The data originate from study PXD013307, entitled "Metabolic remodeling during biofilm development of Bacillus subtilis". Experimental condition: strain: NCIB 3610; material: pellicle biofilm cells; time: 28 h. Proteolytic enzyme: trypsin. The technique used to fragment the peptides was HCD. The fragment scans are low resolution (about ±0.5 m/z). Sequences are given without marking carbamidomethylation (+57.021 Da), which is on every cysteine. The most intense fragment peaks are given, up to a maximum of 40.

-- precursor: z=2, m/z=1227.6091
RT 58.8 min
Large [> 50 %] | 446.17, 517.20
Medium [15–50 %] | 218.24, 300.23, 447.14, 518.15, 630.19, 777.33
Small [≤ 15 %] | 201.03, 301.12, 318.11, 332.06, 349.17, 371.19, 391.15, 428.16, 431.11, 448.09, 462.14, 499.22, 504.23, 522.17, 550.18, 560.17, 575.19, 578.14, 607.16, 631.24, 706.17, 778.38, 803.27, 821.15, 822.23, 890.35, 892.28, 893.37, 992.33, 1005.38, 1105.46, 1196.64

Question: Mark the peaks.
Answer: [(218.24, "y2 +AK"), (349.17, "y3 +M"), (446.17, "y4 +P"), (517.20, "y5 +A"), (630.19, "y6 +I"), (777.33, "y7 +F"), (890.35, "y8 +L"), (300.23, "b3 +VAE"), (431.11, "b4 +M"), (578.14, "b5 +F"), (706.17, "b7 +GA"), (821.15, "b8 +D"), (892.28, "b9 +A"), (1005.38, "b10 +I"), (201.03, "y2-NH3"), (332.06, "y3-NH3"), (428.16, "y4-H2O"), (499.22, "y5-H2O"), (560.17, "b5-H2O"), (803.27, "b8-H2O"), (550.18, "a5"), (607.16, "a6"), (447.14, "y4 iso1"), (518.15, "y5 iso1"), (778.38, "y7 iso1"), (893.37, "b9 iso1")]

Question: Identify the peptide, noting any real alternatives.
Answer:
- VAEMFGADAITTNNELFIAPMAK, 99%